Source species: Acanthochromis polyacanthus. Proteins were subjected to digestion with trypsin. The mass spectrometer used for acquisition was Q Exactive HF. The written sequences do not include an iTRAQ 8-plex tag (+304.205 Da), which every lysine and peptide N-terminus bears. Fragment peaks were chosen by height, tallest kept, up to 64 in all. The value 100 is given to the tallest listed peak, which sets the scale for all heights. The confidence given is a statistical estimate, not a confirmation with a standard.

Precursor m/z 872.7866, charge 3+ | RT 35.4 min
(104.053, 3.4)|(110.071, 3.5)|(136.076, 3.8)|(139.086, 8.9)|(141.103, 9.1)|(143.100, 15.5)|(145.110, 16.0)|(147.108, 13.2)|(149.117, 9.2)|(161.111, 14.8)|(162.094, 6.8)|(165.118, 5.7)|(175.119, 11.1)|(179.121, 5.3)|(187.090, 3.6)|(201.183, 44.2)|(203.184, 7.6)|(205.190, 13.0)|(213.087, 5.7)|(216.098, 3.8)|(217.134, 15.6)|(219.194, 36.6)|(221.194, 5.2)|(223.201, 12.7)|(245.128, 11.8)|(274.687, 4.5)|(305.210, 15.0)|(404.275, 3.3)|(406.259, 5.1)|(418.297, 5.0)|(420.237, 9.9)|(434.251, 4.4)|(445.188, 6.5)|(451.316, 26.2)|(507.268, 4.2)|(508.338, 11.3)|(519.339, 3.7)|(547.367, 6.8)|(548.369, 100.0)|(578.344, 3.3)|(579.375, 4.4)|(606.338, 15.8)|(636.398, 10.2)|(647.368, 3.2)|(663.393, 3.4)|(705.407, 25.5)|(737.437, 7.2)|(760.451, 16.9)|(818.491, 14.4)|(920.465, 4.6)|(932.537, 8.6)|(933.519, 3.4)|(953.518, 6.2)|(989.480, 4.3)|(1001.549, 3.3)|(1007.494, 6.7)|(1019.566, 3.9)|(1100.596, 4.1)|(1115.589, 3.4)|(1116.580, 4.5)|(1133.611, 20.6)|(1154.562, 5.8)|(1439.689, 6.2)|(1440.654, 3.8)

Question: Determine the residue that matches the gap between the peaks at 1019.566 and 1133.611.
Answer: Measured gap 114.045 versus residue mass 114.043: a match to asparagine (N).

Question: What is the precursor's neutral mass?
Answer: 2615.338 Da, the result of (m/z minus 1.00728) times 3.

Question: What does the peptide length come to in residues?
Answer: 18 amino acid residues.

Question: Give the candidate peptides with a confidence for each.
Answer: DSVVLNSNPFMSFNPDPK (0.99)

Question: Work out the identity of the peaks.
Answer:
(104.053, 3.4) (M immonium)|(110.071, 3.5) (?)|(136.076, 3.8) (?)|(139.086, 8.9) (?)|(141.103, 9.1) (?)|(143.100, 15.5) (?)|(145.110, 16.0) (?)|(147.108, 13.2) (?)|(149.117, 9.2) (?)|(161.111, 14.8) (?)|(162.094, 6.8) (?)|(165.118, 5.7) (?)|(175.119, 11.1) (?)|(179.121, 5.3) (?)|(187.090, 3.6) (?)|(201.183, 44.2) (?)|(203.184, 7.6) (?)|(205.190, 13.0) (?)|(213.087, 5.7) (?)|(216.098, 3.8) (?)|(217.134, 15.6) (?)|(219.194, 36.6) (?)|(221.194, 5.2) (?)|(223.201, 12.7) (?)|(245.128, 11.8) (?)|(274.687, 4.5) (y2++)|(305.210, 15.0) (tag ion)|(404.275, 3.3) (?)|(406.259, 5.1) (?)|(418.297, 5.0) (?)|(420.237, 9.9) (b1)|(434.251, 4.4) (?)|(445.188, 6.5) (?)|(451.316, 26.2) (y1)|(507.268, 4.2) (b2)|(508.338, 11.3) (?)|(519.339, 3.7) (?)|(547.367, 6.8) (?)|(548.369, 100.0) (y2)|(578.344, 3.3) (a3)|(579.375, 4.4) (?)|(606.338, 15.8) (b3)|(636.398, 10.2) (?)|(647.368, 3.2) (?)|(663.393, 3.4) (y3)|(705.407, 25.5) (b4)|(737.437, 7.2) (?)|(760.451, 16.9) (y4)|(818.491, 14.4) (b5)|(920.465, 4.6) (?)|(932.537, 8.6) (b6)|(933.519, 3.4) (?)|(953.518, 6.2) (?)|(989.480, 4.3) (?)|(1001.549, 3.3) (b7-H2O)|(1007.494, 6.7) (?)|(1019.566, 3.9) (b7)|(1100.596, 4.1) (?)|(1115.589, 3.4) (b8-H2O)|(1116.580, 4.5) (b8-NH3)|(1133.611, 20.6) (b8)|(1154.562, 5.8) (?)|(1439.689, 6.2) (?)|(1440.654, 3.8) (?)

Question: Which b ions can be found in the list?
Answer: b1, b2, b3, b4, b5, b6, b7 and b8.

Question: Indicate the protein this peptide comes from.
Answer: Carnitine O-palmitoyltransferase 2, mitochondrial (A0A3Q1G4W2), residues 135 to 152.

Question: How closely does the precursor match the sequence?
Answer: Compared with the calculated m/z (872.7911), the error amounts to -5.2 ppm.

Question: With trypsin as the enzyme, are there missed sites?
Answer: None were missed.